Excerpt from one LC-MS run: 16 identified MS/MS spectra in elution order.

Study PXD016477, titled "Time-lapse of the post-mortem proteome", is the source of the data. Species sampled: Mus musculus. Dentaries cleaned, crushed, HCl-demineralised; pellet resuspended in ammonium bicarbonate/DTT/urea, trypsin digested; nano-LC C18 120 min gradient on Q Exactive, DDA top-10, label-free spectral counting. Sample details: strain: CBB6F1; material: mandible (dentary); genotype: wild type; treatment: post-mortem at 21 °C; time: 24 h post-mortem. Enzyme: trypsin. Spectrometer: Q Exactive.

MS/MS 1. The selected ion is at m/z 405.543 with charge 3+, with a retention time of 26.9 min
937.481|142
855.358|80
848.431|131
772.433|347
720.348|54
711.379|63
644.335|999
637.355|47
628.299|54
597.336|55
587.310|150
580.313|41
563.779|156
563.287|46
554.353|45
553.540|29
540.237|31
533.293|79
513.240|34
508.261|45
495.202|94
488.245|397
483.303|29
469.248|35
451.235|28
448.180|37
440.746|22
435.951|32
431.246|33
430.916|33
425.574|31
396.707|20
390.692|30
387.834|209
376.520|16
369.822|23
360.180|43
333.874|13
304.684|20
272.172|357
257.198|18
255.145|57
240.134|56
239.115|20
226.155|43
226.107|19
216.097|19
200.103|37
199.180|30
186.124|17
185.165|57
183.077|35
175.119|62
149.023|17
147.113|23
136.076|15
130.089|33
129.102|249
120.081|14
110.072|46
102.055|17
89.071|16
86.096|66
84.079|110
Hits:
1. AQNEKGVSEPR (confidence 0.99)
Chemical formula: C49H83N17O19
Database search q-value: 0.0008
From protein: Titin (Ttn, A2ASS6)
Assigned peaks: 84.079 (imm K-NH3); 102.055 (imm E); 175.119 (y1); 183.077 (b2-NH3); 186.124 (internal KG); 200.103 (b2); 255.145 (y2-NH3); 272.172 (y2); 451.235 (y8^2); 488.245 (y4); 508.261 (y9^2); 563.287 (y10-H2O^2); 563.779 (y10-NH3^2); 587.310 (y5); 628.299 (b6); 644.335 (y6); 772.433 (y7)

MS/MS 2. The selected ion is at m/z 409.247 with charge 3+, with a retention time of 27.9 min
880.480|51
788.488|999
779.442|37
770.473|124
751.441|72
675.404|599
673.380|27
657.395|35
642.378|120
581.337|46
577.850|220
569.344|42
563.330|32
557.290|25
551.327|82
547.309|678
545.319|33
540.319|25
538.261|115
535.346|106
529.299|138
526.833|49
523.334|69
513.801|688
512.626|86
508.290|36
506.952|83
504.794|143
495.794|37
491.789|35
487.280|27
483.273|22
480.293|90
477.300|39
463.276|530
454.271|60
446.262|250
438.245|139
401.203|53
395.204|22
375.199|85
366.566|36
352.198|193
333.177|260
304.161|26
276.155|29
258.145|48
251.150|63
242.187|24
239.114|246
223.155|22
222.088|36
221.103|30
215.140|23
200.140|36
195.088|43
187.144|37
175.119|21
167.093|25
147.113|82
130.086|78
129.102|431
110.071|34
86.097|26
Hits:
1. AKTHLKTLGEK (confidence 0.99)
Chemical formula: C54H96N16O16
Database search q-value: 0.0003
From protein: Apolipoprotein A-I (Apoa1, Q00623)
Assigned peaks: 86.097 (imm L/I); 110.071 (imm H); 129.102 (y1-H2O); 130.086 (y1-NH3); 147.113 (y1); 167.093 (y3^2); 187.144 (internal TL-CO); 200.140 (b2); 215.140 (internal TL); 221.103 (internal TH-H2O); 223.155 (internal HL-CO); 239.114 (internal TH); 242.187 (internal LK); 251.150 (internal HL); 258.145 (y2-H2O); 276.155 (y2); 333.177 (y3); 352.198 (internal THL); 401.203 (internal TLGE); 438.245 (b4); 446.262 (y4); 454.271 (y8-H2O^2); 463.276 (y8^2); 480.293 (internal KTHL); 504.794 (y9-H2O^2); 513.801 (y9^2); 523.334 (a5); 529.299 (y5-H2O); 540.319 (b10^2); 547.309 (y5); 551.327 (b5); 577.850 (y10^2); 657.395 (y6-H2O); 675.404 (y6); 770.473 (y7-H2O); 788.488 (y7)

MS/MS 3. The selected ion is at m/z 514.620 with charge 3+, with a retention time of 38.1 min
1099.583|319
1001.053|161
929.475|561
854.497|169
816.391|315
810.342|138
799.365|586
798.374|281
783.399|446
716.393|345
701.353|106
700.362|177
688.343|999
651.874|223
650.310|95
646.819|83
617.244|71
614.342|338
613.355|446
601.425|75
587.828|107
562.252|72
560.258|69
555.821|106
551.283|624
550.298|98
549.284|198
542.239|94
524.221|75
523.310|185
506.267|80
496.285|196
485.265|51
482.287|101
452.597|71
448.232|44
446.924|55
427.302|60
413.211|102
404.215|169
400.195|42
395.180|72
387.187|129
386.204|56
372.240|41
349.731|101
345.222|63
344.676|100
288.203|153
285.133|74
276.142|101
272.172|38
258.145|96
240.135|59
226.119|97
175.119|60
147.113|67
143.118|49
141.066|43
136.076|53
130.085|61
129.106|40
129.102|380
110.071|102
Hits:
1. ADKKAVIQHFQEK (confidence 0.99)
Chemical formula: C69H112N20O20
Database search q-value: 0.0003
From protein: Amyloid-beta precursor protein (App, P12023)
Assigned peaks: 110.071 (imm H); 129.102 (y1-H2O); 130.085 (y1-NH3); 147.113 (y1); 258.145 (y2-H2O); 276.142 (y4^2); 285.133 (internal HF); 344.676 (y5^2); 386.204 (y3-H2O); 387.187 (y3-NH3); 400.195 (y6-NH3^2); 404.215 (y3); 427.302 (internal KKAV); 452.597 (y11^3); 496.285 (b9^2); 506.267 (y8-NH3^2); 550.298 (y9^2); 551.283 (y4); 613.355 (b6); 614.342 (y10^2); 688.343 (y5); 798.374 (y6-H2O); 799.365 (y6-NH3); 816.391 (y6); 854.497 (b8); 929.475 (y7); 1099.583 (y9)

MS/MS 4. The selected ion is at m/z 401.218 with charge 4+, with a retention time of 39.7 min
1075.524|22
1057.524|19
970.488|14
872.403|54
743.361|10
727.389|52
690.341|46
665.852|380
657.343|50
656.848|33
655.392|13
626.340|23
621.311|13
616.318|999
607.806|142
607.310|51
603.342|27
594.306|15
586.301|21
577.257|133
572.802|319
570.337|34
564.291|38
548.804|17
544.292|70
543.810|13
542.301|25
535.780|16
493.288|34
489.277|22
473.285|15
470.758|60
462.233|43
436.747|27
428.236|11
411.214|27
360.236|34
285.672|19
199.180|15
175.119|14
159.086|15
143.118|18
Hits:
1. TGIVSGFGRTHEKGR (confidence 0.99)
Chemical formula: C68H112N24O21
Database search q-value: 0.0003
From protein: Coagulation factor X (F10, O88947)
Assigned peaks: 175.119 (y1); 360.236 (y3); 411.214 (y11^3); 470.758 (y8^2); 489.277 (y4); 535.780 (y9-NH3^2); 544.292 (y9^2); 564.291 (y10-NH3^2); 572.802 (y10^2); 607.310 (y11-H2O^2); 607.806 (y11-NH3^2); 616.318 (y11^2); 626.340 (y5); 656.848 (y12-H2O^2); 657.343 (y12-NH3^2); 665.852 (y12^2); 727.389 (y6)

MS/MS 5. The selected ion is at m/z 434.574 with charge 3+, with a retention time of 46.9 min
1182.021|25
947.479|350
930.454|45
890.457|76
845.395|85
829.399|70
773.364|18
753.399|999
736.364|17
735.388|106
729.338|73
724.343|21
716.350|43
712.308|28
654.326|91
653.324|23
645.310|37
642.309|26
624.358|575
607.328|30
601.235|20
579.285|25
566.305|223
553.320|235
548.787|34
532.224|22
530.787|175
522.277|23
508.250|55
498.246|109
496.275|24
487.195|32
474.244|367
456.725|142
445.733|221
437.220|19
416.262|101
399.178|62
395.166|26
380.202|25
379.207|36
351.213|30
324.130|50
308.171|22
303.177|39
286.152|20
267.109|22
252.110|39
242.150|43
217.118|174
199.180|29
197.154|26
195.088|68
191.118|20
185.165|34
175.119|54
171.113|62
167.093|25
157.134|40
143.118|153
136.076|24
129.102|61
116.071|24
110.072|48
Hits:
1. GLALGHEAHLQR (confidence 0.99)
Chemical formula: C56H92N20O16
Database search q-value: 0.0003
From protein: EMILIN-3 (Emilin3, P59900)
Assigned peaks: 110.072 (imm H); 143.118 (a2); 167.093 (internal GH-CO); 171.113 (b2); 175.119 (y1); 195.088 (internal GH); 242.150 (b3); 267.109 (internal HE); 286.152 (y2-NH3); 303.177 (y2); 308.171 (internal LGH); 324.130 (internal GHE); 379.207 (internal HLQ); 395.166 (internal GHEA); 416.262 (y3); 437.220 (y7-NH3^2); 445.733 (y7^2); 474.244 (y8^2); 522.277 (y9-NH3^2); 530.787 (y9^2); 553.320 (y4); 566.305 (y10^2); 607.328 (y5-NH3); 624.358 (y5); 735.388 (y6-H2O); 753.399 (y6); 890.457 (y7); 930.454 (y8-NH3); 947.479 (y8)

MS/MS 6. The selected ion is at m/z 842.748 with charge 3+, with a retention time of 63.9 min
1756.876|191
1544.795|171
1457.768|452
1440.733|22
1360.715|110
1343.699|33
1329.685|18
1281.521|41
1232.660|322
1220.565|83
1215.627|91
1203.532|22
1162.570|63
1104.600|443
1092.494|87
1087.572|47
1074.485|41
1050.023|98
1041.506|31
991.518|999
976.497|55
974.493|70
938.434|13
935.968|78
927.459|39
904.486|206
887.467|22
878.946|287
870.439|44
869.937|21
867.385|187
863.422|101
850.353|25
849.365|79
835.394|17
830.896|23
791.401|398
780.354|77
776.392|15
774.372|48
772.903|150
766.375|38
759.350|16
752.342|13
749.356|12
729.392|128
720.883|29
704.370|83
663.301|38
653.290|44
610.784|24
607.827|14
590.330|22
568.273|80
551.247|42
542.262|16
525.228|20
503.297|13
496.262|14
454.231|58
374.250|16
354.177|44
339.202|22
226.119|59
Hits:
1. MAPQLDNPDSPQQISISNSEARK (confidence 0.99)
Chemical formula: C104H172N32O39S
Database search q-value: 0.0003
From protein: Laminin subunit alpha-2 (Lama2, Q60675)
Assigned peaks: 226.119 (internal PQ); 339.202 (internal PQL); 354.177 (internal PQQ); 374.250 (y3); 454.231 (internal PQLD); 496.262 (y9^2); 503.297 (y4); 525.228 (internal PDSPQ); 568.273 (internal PQLDN); 590.330 (y5); 607.827 (y11-H2O^2); 653.290 (internal PDSPQQ); 704.370 (y6); 720.883 (y13-NH3^2); 729.392 (y13^2); 752.342 (b7-H2O); 772.903 (y14^2); 774.372 (y7-NH3); 791.401 (y7); 869.937 (y16-H2O^2); 870.439 (y16-NH3^2); 878.946 (y16^2); 887.467 (y8-NH3); 904.486 (y8); 927.459 (y17-NH3^2); 935.968 (y17^2); 974.493 (y9-NH3); 991.518 (y9); 1041.506 (y19-NH3^2); 1050.023 (y19^2); 1087.572 (y10-NH3); 1104.600 (y10); 1162.570 (y21^2); 1215.627 (y11-NH3); 1232.660 (y11); 1343.699 (y12-NH3); 1360.715 (y12); 1440.733 (y13-NH3); 1457.768 (y13); 1544.795 (y14); 1756.876 (y16)

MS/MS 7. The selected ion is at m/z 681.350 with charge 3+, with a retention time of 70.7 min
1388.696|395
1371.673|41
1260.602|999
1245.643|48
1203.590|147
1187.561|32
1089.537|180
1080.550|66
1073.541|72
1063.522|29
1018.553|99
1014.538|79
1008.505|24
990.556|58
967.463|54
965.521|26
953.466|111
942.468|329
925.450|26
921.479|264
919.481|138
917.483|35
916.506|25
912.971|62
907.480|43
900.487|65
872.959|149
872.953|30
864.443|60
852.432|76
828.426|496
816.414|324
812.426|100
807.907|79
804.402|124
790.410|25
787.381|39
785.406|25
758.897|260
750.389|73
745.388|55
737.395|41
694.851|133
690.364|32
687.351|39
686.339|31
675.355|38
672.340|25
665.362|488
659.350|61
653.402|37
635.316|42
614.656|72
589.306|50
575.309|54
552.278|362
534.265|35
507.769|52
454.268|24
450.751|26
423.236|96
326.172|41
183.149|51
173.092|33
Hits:
1. EAPIDKKGNFNYIEFTR (confidence 0.99)
Chemical formula: C93H140N24O28
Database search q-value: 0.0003
Assigned peaks: 173.092 (a2); 326.172 (internal PID); 423.236 (y3); 454.268 (internal PIDK); 534.265 (y4-H2O); 552.278 (y4); 614.656 (y15^3); 665.362 (y5); 686.339 (y11-NH3^2); 694.851 (y11^2); 750.389 (y12-NH3^2); 758.897 (y12^2); 807.907 (y13-NH3^2); 816.414 (y13^2); 828.426 (y6); 864.443 (y14-NH3^2); 872.953 (y14^2); 912.971 (y15-NH3^2); 921.479 (y15^2); 925.450 (y7-NH3); 942.468 (y7); 1089.537 (y8); 1203.590 (y9); 1260.602 (y10); 1371.673 (y11-NH3); 1388.696 (y11)

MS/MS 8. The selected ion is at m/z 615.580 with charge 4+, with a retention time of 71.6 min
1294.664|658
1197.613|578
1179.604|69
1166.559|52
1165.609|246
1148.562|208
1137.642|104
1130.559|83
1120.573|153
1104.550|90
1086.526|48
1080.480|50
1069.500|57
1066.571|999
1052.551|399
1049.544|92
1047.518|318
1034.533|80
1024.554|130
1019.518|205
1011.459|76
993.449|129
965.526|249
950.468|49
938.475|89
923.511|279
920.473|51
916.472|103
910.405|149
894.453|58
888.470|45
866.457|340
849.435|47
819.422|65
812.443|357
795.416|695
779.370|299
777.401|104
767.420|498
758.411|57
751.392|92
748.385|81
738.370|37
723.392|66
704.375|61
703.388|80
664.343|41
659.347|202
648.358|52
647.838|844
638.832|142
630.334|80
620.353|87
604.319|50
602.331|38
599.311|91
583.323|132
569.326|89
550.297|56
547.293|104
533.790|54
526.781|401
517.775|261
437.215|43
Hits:
1. FVRGSTFKEIPMTVYRPAMTK (confidence 0.99)
Chemical formula: C112H179N29O29S2
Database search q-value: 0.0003
Assigned peaks: 517.775 (b9-H2O^2); 526.781 (b9^2); 533.790 (y9^2); 583.323 (b10^2); 599.311 (y10^2); 630.334 (b6-H2O); 638.832 (y11-H2O^2); 647.838 (y11^2); 703.388 (y6); 704.375 (y12^2); 748.385 (internal PMTVYR); 767.420 (a7); 777.401 (b7-H2O); 795.416 (b7); 849.435 (y7-NH3); 866.457 (y7); 923.511 (b8); 965.526 (y8); 1024.554 (a9); 1049.544 (y9-NH3); 1052.551 (b9); 1066.571 (y9); 1179.604 (y10-H2O); 1197.613 (y10); 1294.664 (y11)

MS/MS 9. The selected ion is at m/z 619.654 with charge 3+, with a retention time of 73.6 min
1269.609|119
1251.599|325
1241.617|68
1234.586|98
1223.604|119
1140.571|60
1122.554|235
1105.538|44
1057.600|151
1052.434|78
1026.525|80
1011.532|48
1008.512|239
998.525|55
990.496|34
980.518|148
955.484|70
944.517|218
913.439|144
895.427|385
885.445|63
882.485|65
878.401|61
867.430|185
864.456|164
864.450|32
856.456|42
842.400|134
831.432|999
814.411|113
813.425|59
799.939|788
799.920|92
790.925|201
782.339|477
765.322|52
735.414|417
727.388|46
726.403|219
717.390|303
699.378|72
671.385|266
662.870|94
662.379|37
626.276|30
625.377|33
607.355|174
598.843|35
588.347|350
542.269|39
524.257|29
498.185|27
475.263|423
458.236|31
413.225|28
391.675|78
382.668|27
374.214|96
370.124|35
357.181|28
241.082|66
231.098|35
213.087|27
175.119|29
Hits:
1. EEEQQRLINELTAQR (confidence 0.99)
Chemical formula: C76H129N25O29
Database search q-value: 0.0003
Assigned peaks: 175.119 (y1); 231.098 (a2); 241.082 (b2-H2O); 370.124 (b3-H2O); 374.214 (y3); 391.675 (b6-H2O^2); 413.225 (internal QQR); 458.236 (y4-NH3); 475.263 (y4); 498.185 (b4-H2O); 542.269 (internal EQQR); 588.347 (y5); 598.843 (y10-NH3^2); 607.355 (y10^2); 662.379 (y11-H2O^2); 662.870 (y11-NH3^2); 671.385 (y11^2); 699.378 (y6-H2O); 717.390 (y6); 726.403 (y12-H2O^2); 735.414 (y12^2); 782.339 (b6-H2O); 790.925 (y13-H2O^2); 799.939 (y13^2); 813.425 (y7-H2O); 814.411 (y7-NH3); 831.432 (y7); 864.456 (y14^2); 885.445 (a7); 895.427 (b7-H2O); 913.439 (b7); 944.517 (y8); 998.525 (a8); 1008.512 (b8-H2O); 1026.525 (b8); 1057.600 (y9); 1122.554 (b9-H2O); 1140.571 (b9); 1241.617 (a10); 1251.599 (b10-H2O); 1269.609 (b10)

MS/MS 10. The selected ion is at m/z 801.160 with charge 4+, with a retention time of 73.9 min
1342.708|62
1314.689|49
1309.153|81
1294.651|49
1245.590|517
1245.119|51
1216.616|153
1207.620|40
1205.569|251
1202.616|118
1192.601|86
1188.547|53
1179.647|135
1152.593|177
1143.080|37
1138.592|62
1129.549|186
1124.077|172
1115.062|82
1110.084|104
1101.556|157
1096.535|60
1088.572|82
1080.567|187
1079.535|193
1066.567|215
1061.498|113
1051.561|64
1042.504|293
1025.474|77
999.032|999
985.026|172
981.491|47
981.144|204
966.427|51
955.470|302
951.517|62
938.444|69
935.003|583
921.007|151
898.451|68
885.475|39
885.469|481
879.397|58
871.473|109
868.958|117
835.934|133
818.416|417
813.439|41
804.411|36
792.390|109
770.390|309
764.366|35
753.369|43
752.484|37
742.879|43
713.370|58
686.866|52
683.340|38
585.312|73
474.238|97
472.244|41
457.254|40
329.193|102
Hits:
1. FLSAGRADPSQDVRVAVVQYSGQGQQQPGR (confidence 0.99)
Chemical formula: C136H217N45O45
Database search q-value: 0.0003
From protein: Collagen alpha-1(VI) chain (Col6a1, Q04857)
Assigned peaks: 329.193 (y3); 457.254 (y4); 585.312 (y5); 713.370 (y6); 753.369 (y7-NH3); 770.390 (y7); 818.416 (b8); 835.934 (b16^2); 885.469 (b17^2); 898.451 (y8); 935.003 (b18^2); 938.444 (y9-NH3); 955.470 (y9); 999.032 (b19^2); 1025.474 (y10-NH3); 1042.504 (y10); 1080.567 (b20^2); 1115.062 (b21-H2O^2); 1124.077 (b21^2); 1152.593 (b22^2); 1188.547 (y11-NH3); 1192.601 (y22^2); 1205.569 (y11); 1207.620 (b23-H2O^2); 1216.616 (b23^2); 1245.119 (b24^2); 1245.590 (b12); 1309.153 (b25^2)

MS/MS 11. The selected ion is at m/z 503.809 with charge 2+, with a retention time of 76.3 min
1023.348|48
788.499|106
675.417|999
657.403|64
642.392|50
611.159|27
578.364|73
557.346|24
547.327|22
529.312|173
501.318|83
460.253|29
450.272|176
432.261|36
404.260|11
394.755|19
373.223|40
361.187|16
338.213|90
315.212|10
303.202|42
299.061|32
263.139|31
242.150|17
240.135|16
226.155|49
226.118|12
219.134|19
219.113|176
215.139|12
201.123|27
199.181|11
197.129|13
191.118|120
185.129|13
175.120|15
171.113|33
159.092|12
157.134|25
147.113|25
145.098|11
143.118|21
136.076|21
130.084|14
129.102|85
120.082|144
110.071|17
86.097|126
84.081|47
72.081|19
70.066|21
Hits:
1. FALPKFGVK (confidence 0.99)
Chemical formula: C51H79N11O10
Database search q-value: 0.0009
From protein: Periaxin (Prx, O55103)
Assigned peaks: 70.066 (imm P); 72.081 (imm V); 84.081 (imm K-NH3); 86.097 (imm L/I); 120.082 (imm F); 129.102 (y1-H2O); 130.084 (y1-NH3); 147.113 (y1); 157.134 (internal AL-CO); 185.129 (internal AL); 191.118 (a2); 219.113 (b2); 226.155 (internal PK); 303.202 (y3); 338.213 (y6^2); 373.223 (internal PKF); 394.755 (y7^2); 432.261 (y4-H2O); 450.272 (y4); 529.312 (internal PKFGV); 557.346 (b5); 578.364 (y5); 675.417 (y6); 788.499 (y7)

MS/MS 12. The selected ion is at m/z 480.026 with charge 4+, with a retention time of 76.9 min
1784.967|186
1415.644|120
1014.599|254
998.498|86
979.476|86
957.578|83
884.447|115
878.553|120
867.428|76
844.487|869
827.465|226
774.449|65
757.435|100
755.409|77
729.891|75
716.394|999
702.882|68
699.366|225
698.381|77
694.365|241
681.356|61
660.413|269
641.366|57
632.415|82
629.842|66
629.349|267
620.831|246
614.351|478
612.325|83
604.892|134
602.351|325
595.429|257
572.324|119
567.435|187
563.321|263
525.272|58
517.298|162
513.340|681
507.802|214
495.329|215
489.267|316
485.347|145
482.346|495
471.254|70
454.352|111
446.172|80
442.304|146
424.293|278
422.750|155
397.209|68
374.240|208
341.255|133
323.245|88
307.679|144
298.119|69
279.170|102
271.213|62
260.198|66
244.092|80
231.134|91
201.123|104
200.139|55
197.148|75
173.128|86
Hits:
1. KVITAFNEGLKNLDNLK (confidence 0.99)
Chemical formula: C86H145N23O26
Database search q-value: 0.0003
Assigned peaks: 244.092 (internal NE); 260.198 (y2); 323.245 (b3-H2O); 341.255 (b3); 374.240 (y3); 422.750 (y7^2); 424.293 (b4-H2O); 442.304 (b4); 471.254 (y4-H2O); 485.347 (a5); 489.267 (y4); 495.329 (b5-H2O); 507.802 (y9^2); 513.340 (b5); 563.321 (y10-H2O^2); 572.324 (y10^2); 602.351 (y5); 620.831 (y11-NH3^2); 629.349 (y11^2); 632.415 (a6); 660.413 (b6); 694.365 (y12-NH3^2); 698.381 (y6-H2O); 699.366 (y6-NH3); 702.882 (y12^2); 716.394 (y6); 729.891 (y13-NH3^2); 757.435 (b7-NH3); 774.449 (b7); 827.465 (y7-NH3); 844.487 (y7); 957.578 (y8); 1014.599 (y9)

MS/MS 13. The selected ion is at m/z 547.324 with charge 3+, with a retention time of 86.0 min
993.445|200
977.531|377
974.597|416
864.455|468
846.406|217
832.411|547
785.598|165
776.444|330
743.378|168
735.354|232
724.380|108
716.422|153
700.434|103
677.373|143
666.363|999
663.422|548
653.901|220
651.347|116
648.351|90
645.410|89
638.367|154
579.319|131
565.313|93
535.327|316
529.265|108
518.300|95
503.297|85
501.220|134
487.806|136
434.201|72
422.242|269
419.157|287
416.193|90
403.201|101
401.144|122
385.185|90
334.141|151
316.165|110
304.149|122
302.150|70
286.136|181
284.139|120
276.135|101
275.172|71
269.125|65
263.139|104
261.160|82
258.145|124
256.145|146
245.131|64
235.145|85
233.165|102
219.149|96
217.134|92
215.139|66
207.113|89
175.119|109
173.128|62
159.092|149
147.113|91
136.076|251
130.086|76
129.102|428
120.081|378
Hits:
1. YGIKGFPTIKIFQK (confidence 0.99)
Chemical formula: C81H126N18O18
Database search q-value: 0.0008
From protein: Protein disulfide-isomerase A6 (Pdia6, Q922R8)
Assigned peaks: 120.081 (imm F); 129.102 (y1-H2O); 130.086 (y1-NH3); 136.076 (imm Y); 147.113 (y1); 215.139 (internal TI); 217.134 (internal FP-CO); 233.165 (internal IF-CO); 245.131 (internal FP); 258.145 (y2-NH3); 261.160 (internal IF); 275.172 (y2); 276.135 (internal FQ); 302.150 (internal GFP); 316.165 (b3-H2O); 403.201 (internal GFPT); 422.242 (y3); 487.806 (y8^2); 518.300 (y4-NH3); 535.327 (y4); 638.367 (a6); 648.351 (b6-H2O); 653.901 (y11^2); 663.422 (y5); 666.363 (b6); 864.455 (b8); 974.597 (y8)

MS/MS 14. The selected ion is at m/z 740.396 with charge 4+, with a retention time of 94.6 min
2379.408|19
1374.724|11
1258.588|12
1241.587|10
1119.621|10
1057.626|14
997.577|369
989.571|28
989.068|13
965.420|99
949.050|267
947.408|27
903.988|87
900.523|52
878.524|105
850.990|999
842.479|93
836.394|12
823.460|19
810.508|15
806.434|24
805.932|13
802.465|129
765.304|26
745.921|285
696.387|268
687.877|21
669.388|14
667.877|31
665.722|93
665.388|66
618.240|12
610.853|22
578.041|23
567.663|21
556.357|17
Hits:
1. SLFSSAENEPPVPLVGNWRPPQPVKGR (confidence 0.90)
Chemical formula: C134H208N38O38
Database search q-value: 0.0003
From protein: Carbonic anhydrase 3 (Ca3, P16015)
Assigned peaks: 556.357 (y5); 567.663 (y15^3); 610.853 (y10^2); 665.388 (y18^3); 665.722 (y18^3 isotope); 667.877 (y11^2); 687.877 (y12-NH3^2); 696.387 (y12^2); 745.921 (y13^2); 802.465 (y14^2); 842.479 (y15-NH3^2); 850.990 (y15^2); 878.524 (y8); 900.523 (y16^2); 947.408 (b9-H2O); 949.050 (y17^2); 965.420 (b9); 989.068 (y18-NH3^2); 989.571 (y18-NH3^2 isotope); 997.577 (y18^2); 1258.588 (b12)

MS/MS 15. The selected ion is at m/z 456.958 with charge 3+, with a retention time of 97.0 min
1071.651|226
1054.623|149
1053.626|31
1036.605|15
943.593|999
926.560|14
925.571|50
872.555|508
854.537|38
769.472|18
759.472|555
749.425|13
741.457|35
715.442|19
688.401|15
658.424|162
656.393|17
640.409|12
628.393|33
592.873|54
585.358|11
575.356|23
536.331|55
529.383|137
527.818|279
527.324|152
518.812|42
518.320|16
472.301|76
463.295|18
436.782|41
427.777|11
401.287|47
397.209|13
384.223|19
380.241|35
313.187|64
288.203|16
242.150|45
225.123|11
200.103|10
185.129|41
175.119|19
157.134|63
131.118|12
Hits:
1. LALQALTEKLLR (confidence 0.99)
Chemical formula: C62H113N17O17
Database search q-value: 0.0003
From protein: Cytoskeleton-associated protein 4 (Ckap4, Q8BMK4)
Assigned peaks: 157.134 (a2); 175.119 (y1); 185.129 (b2); 200.103 (internal QA); 242.150 (internal LQ); 288.203 (y2); 313.187 (internal ALQ); 380.241 (y6^2); 384.223 (internal ALQA); 401.287 (y3); 427.777 (y7-H2O^2); 436.782 (y7^2); 463.295 (y8-H2O^2); 472.301 (y8^2); 527.324 (y9-H2O^2); 527.818 (y9-NH3^2); 529.383 (y4); 536.331 (y9^2); 592.873 (y10^2); 628.393 (y11^2); 640.409 (y5-H2O); 658.424 (y5); 741.457 (y6-H2O); 759.472 (y6); 872.555 (y7); 926.560 (y8-NH3); 943.593 (y8); 1054.623 (y9-NH3); 1071.651 (y9)

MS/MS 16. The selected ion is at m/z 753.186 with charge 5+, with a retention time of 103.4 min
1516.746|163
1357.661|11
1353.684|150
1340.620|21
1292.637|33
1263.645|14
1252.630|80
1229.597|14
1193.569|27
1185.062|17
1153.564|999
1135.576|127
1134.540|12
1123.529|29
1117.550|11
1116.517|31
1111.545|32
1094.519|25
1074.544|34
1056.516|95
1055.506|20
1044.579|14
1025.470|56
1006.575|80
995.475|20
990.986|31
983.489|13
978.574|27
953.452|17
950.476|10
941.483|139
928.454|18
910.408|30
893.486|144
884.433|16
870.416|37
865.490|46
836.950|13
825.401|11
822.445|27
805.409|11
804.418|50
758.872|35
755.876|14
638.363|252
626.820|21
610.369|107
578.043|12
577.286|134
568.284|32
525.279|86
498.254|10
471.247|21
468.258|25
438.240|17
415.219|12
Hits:
1. RVPDGLPSALEQLYLEHNNVYTVPDSYFRGSPK (confidence 0.99)
Chemical formula: C170H257N45O52
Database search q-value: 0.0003
From protein: Fibromodulin (Fmod, P50608)
Assigned peaks: 438.240 (b9-H2O^2); 468.258 (b4); 471.247 (y8^2); 498.254 (internal PSALE); 525.279 (b5); 568.284 (y10-H2O^2); 577.286 (y10^2); 610.369 (a6); 626.820 (y11^2); 638.363 (b6); 758.872 (y13^2); 822.445 (b8); 865.490 (a9); 893.486 (b9); 941.483 (y8); 978.574 (a10); 990.986 (y17^2); 1006.575 (b10); 1055.506 (y18^2); 1056.516 (y9); 1153.564 (y10); 1185.062 (y20-NH3^2); 1193.569 (y20^2); 1252.630 (y11); 1353.684 (y12); 1516.746 (y13)